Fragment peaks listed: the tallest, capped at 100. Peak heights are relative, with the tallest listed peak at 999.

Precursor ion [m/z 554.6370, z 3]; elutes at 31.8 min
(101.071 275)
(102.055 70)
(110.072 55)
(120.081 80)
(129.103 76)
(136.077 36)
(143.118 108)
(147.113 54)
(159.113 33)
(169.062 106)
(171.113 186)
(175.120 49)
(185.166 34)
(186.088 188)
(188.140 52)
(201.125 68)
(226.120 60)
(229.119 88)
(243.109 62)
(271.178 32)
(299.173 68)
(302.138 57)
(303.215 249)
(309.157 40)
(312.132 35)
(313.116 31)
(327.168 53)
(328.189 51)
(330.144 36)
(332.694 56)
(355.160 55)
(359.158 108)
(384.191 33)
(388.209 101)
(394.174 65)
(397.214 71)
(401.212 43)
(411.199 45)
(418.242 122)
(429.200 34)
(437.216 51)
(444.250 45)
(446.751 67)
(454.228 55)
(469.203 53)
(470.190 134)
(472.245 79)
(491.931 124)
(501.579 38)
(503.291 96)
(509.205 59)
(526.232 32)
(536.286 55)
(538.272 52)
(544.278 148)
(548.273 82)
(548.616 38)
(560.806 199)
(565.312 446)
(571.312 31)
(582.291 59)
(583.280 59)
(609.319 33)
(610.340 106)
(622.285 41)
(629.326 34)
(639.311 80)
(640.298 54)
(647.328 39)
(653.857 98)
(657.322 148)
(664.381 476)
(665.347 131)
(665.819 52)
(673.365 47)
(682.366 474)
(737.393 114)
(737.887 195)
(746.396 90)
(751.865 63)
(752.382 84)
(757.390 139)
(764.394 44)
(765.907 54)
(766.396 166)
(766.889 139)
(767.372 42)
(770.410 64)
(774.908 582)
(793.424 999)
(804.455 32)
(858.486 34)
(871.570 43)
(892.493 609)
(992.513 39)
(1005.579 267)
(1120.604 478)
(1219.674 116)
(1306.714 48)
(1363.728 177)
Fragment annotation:
147.11  y1
303.22  y2
418.24  y3
565.31  y4
664.38  y5
332.69  y5²⁺
793.42  y6
397.21  y6²⁺
892.49  y7
446.75  y7²⁺
1005.58  y8
503.29  y8²⁺
1120.60  y9
560.81  y9²⁺
1219.67  y10
610.34  y10²⁺
1306.71  y11
653.86  y11²⁺
1363.73  y12
682.37  y12²⁺
746.40  y13²⁺
774.91  y14²⁺
171.11  b2
299.17  b3
657.32  b7
770.41  b8
129.10  y1-H2O
401.21  y3-NH3
388.21  y6-H2O²⁺
673.37  y12-H2O²⁺
737.39  y13-H2O²⁺
737.89  y13-NH3²⁺
765.91  y14-H2O²⁺
766.40  y14-NH3²⁺
639.31  b7-H2O
640.30  b7-NH3
143.12  a2
271.18  a3
629.33  a7
186.09  int(GQ)
201.13  int(DL-CO)
229.12  int(DL)
243.11  int(GQG)
302.14  int(SVD)
328.19  int(VDL)
330.14  int(GQGS)
359.16  int(GSVD)
101.07  immonium Q
102.06  immonium E
120.08  immonium F
Interpretation: IGQGSVDLVEVFDRK
Assignment confidence: secure, 99%
Elemental formula: C73H120N20O24; Error: +6.5 ppm; Matched intensity: 74%; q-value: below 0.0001; Protein: S-adenosylmethionine synthase (mat, P0CW63); Protein positions: 140-154

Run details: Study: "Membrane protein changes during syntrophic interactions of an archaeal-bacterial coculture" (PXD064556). The study covers Nitratidesulfovibrio vulgaris str. Hildenborough and Methanococcus maripaludis S2. The sample: material: whole cells; medium: CCMA medium, anaerobic, 37 °C; time: stationary phase. The digestion used trypsin. Fragment spectra were generated by HCD and measured on Orbitrap Exploris 480.